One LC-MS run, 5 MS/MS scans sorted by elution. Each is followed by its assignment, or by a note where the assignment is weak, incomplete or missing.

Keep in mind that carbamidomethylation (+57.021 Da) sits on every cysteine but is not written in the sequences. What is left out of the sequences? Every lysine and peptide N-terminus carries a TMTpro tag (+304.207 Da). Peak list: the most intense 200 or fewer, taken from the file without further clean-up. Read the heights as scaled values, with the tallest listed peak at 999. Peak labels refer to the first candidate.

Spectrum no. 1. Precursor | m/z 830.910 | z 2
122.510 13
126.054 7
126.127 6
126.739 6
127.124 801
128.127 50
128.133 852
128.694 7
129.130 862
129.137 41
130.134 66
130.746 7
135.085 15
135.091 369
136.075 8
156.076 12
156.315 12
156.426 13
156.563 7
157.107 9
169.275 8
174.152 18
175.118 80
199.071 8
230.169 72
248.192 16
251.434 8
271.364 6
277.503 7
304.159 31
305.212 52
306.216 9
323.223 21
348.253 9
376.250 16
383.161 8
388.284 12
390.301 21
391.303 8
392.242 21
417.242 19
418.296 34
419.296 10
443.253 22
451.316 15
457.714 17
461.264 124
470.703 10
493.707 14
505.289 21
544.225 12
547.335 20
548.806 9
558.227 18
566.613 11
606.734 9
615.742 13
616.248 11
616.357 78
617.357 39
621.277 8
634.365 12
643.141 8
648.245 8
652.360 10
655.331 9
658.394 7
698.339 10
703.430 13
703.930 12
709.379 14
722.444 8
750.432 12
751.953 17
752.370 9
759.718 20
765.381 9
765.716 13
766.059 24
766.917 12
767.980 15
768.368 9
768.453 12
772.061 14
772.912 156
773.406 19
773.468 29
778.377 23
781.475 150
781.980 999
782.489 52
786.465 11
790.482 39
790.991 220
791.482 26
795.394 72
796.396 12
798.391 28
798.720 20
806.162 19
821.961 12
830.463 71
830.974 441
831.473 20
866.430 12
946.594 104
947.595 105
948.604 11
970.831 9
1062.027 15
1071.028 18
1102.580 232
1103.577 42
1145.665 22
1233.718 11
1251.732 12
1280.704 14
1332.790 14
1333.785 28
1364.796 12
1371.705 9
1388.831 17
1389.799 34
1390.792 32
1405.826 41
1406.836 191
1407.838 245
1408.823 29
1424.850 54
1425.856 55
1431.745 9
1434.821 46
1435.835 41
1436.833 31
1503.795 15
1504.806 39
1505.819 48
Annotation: 175.118 = y1+ +R, 304.159 = y2+ +E, 698.339 = y6+, 795.394 = y7+ +P, 1102.580 = y10+ +PPL, 392.242 = b1+ +S, 866.430 = b5+, 157.107 = y1-H2O+, 461.264 = b2-H3PO4+, 768.453 = b5-H3PO4+, 305.212 = cleaved tag, 126.127 = tag reporter, 127.124 = tag reporter, 128.127 = tag reporter, 128.133 = tag reporter, 129.130 = tag reporter, 129.137 = tag reporter, 130.134 = tag reporter, 306.216 = cleaved tag isotope, 796.396 = y7+ isotope, 1103.577 = y10+ isotope
Peptide candidates:
#1 SS(ph)PPLPPPAEER (0.90)
Explained intensity: 40%

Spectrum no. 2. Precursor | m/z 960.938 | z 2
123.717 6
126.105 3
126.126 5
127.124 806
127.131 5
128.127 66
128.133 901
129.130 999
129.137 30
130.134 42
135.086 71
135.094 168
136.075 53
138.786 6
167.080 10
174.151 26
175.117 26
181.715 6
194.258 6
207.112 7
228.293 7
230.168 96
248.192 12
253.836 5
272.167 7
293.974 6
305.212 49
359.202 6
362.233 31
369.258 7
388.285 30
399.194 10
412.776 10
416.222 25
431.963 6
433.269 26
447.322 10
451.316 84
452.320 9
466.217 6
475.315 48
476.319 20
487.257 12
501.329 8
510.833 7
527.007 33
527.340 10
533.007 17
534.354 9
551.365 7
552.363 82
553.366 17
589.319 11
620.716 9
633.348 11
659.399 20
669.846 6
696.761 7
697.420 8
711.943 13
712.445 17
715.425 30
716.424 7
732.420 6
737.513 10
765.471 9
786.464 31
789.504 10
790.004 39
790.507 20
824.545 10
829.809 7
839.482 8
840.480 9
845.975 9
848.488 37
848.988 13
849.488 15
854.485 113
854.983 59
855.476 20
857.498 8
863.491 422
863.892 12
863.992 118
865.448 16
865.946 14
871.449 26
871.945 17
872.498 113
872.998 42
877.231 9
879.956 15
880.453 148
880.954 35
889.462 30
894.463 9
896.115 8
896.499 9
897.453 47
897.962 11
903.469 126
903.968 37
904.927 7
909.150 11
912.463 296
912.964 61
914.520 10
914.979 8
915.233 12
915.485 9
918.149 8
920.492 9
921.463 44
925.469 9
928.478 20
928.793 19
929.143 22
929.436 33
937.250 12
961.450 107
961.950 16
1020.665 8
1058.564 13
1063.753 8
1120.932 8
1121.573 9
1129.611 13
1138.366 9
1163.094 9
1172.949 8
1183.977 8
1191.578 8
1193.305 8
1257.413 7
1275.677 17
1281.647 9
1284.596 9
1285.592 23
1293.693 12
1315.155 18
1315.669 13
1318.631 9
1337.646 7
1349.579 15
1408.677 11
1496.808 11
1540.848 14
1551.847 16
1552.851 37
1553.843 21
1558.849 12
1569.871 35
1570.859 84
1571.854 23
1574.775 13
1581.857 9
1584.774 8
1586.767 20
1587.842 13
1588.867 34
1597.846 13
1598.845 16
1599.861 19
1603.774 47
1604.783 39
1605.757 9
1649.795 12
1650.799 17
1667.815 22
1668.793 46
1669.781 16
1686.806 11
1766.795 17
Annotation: 175.117 = y1+ +R, 416.222 = y4+ +PGS, 487.257 = y5+ +A, 362.233 = b1+ +G, 475.315 = b2+ +L, 659.399 = b4+ +PS, 399.194 = y4-NH3+, 447.322 = a2+, 136.075 = immonium Y, 305.212 = cleaved tag, 126.126 = tag reporter, 127.124 = tag reporter, 127.131 = tag reporter, 128.127 = tag reporter, 128.133 = tag reporter, 129.130 = tag reporter, 129.137 = tag reporter, 130.134 = tag reporter, 476.319 = b2+ isotope
Peptide candidates:
#1 GLPSPY(ph)NM(ox)SSAPGSR (0.50)
#2 GLPSPYNM(ox)S(ph)SAPGSR (0.25)
#3 GLPSPYNM(ox)SS(ph)APGSR (0.15)
#4 none of these (0.10)
Localization is not certain.

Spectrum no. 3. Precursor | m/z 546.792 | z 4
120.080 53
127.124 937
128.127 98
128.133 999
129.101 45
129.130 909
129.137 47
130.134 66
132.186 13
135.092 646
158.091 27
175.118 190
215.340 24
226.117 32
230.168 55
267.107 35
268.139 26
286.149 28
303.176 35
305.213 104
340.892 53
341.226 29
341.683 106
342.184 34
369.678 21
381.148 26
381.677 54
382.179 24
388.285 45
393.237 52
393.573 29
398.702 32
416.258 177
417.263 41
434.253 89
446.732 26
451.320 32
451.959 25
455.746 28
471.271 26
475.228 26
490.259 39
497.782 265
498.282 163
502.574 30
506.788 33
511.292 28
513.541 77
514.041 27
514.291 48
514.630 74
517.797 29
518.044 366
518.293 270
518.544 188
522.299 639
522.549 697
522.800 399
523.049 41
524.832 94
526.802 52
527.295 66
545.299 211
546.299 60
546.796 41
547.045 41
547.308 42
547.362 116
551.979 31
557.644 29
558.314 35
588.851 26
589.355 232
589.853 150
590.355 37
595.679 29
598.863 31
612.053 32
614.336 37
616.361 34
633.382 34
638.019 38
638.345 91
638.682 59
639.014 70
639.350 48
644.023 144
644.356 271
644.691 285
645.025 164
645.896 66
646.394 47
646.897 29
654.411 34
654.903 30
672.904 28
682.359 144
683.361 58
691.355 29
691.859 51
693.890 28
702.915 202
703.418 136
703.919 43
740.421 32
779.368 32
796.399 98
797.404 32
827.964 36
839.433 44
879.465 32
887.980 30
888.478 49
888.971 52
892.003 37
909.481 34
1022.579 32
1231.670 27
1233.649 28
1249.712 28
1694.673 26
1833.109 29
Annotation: 175.118 = y1+ +R, 303.176 = y2+ +Q, 416.258 = y3+ +I, 682.359 = y5+ +HE, 341.683 = y5++, 796.399 = y6+ +N, 398.702 = y6++, 909.481 = y7+ +L, 434.253 = b1+ +E, 638.345 = b5++, 158.091 = y1-NH3+, 286.149 = y2-NH3+, 527.295 = y4-H2O+, 779.368 = y6-NH3+, 446.732 = y7-NH3++, 616.361 = b3-H3PO4+, 524.832 = b4-H3PO4++, 589.355 = b5-H3PO4++, 645.896 = b6-H3PO4++, 702.915 = b7-H3PO4++, 522.299 = prec-H3PO4++++, 546.796 = prec++++, 381.148 = int NHE, 305.213 = cleaved tag, 127.124 = tag reporter, 128.127 = tag reporter, 128.133 = tag reporter, 129.130 = tag reporter, 129.137 = tag reporter, 130.134 = tag reporter, 342.184 = y5++ isotope, 417.263 = y3+ isotope, 522.549 = prec-H3PO4++++ isotope, 522.800 = prec-H3PO4++++ 2nd isotope, 523.049 = prec-H3PO4++++ 3rd isotope, 547.045 = prec++++ isotope, 589.853 = b5-H3PO4++ isotope, 590.355 = b5-H3PO4++ 2nd isotope, 646.394 = b6-H3PO4++ isotope, 646.897 = b6-H3PO4++ 2nd isotope, 683.361 = y5+ isotope, 703.418 = b7-H3PO4++ isotope, 703.919 = b7-H3PO4++ 2nd isotope, 797.404 = y6+ isotope
Peptide candidates:
#1 ELS(ph)KELNHEIQR (0.99)
Explained intensity: 57%

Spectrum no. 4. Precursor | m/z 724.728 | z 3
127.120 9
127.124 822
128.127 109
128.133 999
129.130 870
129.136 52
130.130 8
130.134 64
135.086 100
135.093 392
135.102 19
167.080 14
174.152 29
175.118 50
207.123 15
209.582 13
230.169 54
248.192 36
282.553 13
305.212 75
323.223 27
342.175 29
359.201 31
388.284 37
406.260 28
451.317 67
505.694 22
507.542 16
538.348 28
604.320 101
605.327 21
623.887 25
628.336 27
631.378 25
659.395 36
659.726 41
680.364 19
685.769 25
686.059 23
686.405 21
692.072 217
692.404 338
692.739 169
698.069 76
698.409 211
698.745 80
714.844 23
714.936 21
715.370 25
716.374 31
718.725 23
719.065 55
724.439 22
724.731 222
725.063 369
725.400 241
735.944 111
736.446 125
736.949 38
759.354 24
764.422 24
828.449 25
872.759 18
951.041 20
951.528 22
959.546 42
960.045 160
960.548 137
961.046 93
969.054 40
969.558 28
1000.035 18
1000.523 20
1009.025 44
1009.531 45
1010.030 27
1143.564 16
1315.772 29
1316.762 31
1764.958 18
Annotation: 175.118 = y1+ +R, 359.201 = y3+ +PS, 628.336 = y6+ +PAT, 715.370 = y7+ +S, 828.449 = y8+ +L, 735.944 = y11++ +PIK, 406.260 = b1+ +T, 342.175 = y3-NH3+, 604.320 = b3-H3PO4+, 623.887 = b6-H3PO4++, 692.072 = prec-H3PO4+++, 718.725 = prec-H2O+++, 724.731 = prec+++, 305.212 = cleaved tag, 127.120 = tag reporter, 127.124 = tag reporter, 128.127 = tag reporter, 128.133 = tag reporter, 129.130 = tag reporter, 129.136 = tag reporter, 130.130 = tag reporter, 130.134 = tag reporter, 605.327 = b3-H3PO4+ isotope, 692.404 = prec-H3PO4+++ isotope, 692.739 = prec-H3PO4+++ 2nd isotope, 719.065 = prec-H2O+++ isotope, 725.063 = prec+++ isotope, 725.400 = prec+++ 2nd isotope, 736.446 = y11++ isotope, 736.949 = y11++ 2nd isotope
Peptide candidates:
#1 TES(ph)PIKLSPATPSR (0.98)
Explained intensity: 69%

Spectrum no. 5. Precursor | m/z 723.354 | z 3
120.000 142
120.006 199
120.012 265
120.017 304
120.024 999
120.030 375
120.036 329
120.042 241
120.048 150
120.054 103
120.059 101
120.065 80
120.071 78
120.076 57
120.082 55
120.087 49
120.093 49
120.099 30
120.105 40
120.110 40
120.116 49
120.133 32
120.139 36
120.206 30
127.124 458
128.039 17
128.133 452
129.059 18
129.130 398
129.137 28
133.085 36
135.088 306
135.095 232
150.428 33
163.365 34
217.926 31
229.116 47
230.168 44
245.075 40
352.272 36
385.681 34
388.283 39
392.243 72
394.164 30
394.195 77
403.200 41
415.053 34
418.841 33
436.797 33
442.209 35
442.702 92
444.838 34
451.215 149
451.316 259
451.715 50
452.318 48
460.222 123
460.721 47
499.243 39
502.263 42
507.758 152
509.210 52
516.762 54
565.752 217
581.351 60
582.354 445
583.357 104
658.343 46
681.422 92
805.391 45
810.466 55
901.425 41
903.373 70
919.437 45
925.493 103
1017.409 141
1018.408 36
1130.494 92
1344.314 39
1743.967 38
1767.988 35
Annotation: 451.316 = y1+ +K, 582.354 = y2+ +M, 681.422 = y3+ +V, 810.466 = y4+ +E, 925.493 = y5+ +D, 392.243 = b1+ +S, 903.373 = b5+, 1017.409 = b6+ +N, 1130.494 = b7+ +L, 805.391 = b5-H3PO4+, 919.437 = b6-H3PO4+, 127.124 = tag reporter, 128.133 = tag reporter, 129.130 = tag reporter, 129.137 = tag reporter, 452.318 = y1+ isotope, 583.357 = y2+ isotope, 1018.408 = b6+ isotope
Peptide candidates:
#1 SSS(ph)QENLLDEVMK (0.60)
#2 SS(ph)SQENLLDEVMK (0.40)
Localization is not certain.

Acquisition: Species in the dataset: Homo sapiens and Bos taurus. Tryptic digests labelled with TMTpro, quenched/treated with Tris, hydroxylamine or methylamine (or methanol, ammonium hydroxide for protein mix, 3 h); channels pooled and phosphopeptides enriched with magnetic Zr IMAC beads; LC-MS/MS on Orbitrap Ascend. The sample: strain: Expi293; material: cell line tryptic peptides; treatment: pooled quench conditions; extract: phosphopeptide enriched (Zr IMAC); pooled channels: Tris, hydroxylamine, methylamine quench. Protease: trypsin. Peptides were fragmented with HCD and the spectra were recorded on Orbitrap Ascend.